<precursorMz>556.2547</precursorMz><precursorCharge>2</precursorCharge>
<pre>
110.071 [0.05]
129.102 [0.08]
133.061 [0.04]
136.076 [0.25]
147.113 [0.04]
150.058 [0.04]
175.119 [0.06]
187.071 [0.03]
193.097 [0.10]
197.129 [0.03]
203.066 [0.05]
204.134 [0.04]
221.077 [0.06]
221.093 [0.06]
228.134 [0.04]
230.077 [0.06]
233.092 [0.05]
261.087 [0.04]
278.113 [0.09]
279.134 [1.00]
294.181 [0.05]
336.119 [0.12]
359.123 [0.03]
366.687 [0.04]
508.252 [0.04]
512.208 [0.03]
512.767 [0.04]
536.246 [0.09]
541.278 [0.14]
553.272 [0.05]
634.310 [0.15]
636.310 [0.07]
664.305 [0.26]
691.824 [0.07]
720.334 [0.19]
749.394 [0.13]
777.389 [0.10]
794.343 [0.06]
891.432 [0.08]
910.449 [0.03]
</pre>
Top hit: SREYQLNDS, probability 98%
Precursor mass error: +0.6 ppm
Explained intensity: 28%
Neutral mass: 1110.495 Da
Cleavage: one end was not made by the enzyme
Residues whose order the peaks leave open: S1-Y4, D8-S9
Explained peaks:
221.077 y2 +DS
536.246 b4
664.305 b5 +Q
777.389 b6 +L
891.432 b7 +N
203.066 y2-18
508.252 a4
636.310 a5
749.394 a6
136.076 immonium Y

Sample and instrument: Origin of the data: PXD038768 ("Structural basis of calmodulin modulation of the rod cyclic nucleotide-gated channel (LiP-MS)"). Taxonomy: Bos taurus. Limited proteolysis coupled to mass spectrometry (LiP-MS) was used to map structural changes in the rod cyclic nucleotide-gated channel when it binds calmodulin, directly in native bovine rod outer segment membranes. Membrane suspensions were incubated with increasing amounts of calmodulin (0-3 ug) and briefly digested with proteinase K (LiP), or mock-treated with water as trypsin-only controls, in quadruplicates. Sample details: material: rod outer segment membranes. Cleavage enzyme: trypsin. The instrument in this experiment was Orbitrap Exploris 480; ions were fragmented by HCD.